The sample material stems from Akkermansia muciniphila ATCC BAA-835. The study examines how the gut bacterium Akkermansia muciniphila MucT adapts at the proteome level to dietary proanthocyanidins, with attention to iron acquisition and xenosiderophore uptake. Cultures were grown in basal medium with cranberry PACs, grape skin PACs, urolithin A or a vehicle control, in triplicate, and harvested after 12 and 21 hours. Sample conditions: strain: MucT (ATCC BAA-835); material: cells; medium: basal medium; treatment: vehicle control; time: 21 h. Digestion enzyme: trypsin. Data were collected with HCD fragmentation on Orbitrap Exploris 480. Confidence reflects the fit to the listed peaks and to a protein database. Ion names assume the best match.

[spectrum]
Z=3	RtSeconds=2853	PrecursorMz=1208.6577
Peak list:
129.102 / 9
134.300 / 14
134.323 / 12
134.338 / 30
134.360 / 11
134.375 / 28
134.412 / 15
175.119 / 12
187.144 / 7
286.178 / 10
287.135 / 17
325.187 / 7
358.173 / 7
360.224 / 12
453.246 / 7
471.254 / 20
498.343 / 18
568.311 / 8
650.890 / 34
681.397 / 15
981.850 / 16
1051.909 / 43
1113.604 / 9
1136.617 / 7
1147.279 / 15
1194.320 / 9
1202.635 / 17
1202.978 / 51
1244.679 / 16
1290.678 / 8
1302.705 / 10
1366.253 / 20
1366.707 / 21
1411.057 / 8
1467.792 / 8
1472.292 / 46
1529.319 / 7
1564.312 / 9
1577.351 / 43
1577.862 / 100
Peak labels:
- y1, 175.119
- y4, 498.343
- y11^2, 650.890
- y22^2, 1244.679
- y24^2, 1366.253
- y26^2, 1472.292
- y28^2, 1577.351
- y30^3, 1113.604
- y31^3, 1147.279
- b3, 286.178
- b5, 471.254
- b6, 568.311
- b7, 681.397
- b11, 1136.617
- b4-18, 325.187
- b5-18, 453.246
- prec-18^3, 1202.635
- prec-17^3, 1202.978
- TGQ internal, 287.135
- y28^2+i, 1577.862
Leading candidate: ALTGQPLPDKDLNKSLETVMGDFAIVSREPIIR
P(correct): 0.90
Competing matches: -
Modified residues: none | Chemical formula: C160H267N43O50S | Monoisotopic mass: 3622.9393 Da | Matched intensity: 62% | Cleavages seen: 10 of 32 | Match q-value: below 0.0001 | Observed mass: 3622.951 Da